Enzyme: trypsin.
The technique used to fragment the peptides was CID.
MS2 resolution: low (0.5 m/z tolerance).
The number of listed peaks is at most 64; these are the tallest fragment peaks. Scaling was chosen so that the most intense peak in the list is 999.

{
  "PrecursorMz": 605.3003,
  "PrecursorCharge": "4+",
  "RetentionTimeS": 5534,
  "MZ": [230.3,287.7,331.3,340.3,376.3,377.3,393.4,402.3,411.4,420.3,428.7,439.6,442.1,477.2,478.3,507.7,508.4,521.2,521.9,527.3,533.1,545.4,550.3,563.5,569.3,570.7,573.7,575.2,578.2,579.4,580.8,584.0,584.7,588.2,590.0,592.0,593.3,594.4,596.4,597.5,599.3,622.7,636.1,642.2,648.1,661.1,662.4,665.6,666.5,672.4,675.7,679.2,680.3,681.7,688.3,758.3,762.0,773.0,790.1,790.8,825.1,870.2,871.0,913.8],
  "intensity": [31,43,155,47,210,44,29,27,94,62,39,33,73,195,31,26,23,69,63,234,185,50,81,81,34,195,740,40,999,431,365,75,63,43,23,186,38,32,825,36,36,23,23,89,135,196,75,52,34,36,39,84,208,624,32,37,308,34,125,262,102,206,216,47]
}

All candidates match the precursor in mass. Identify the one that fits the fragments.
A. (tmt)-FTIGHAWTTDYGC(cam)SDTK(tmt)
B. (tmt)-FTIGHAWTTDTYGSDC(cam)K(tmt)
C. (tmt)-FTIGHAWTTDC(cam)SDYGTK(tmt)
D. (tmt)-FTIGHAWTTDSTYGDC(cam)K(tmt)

Candidate A: (tmt)-FTIGHAWTTDYGC(cam)SDTK(tmt). Matching b and y ions: 18 for A, 11 for B, 12 for C and 12 for D.

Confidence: 0.99
Fragment annotation:
376.3 y1+
477.2 y2+
592.0 y3+
679.2 y4+
648.1 b4+
622.7 b9++
762.0 b11++
790.8 b12++
870.2 b13++
913.8 b14++
575.2 y3-NH3+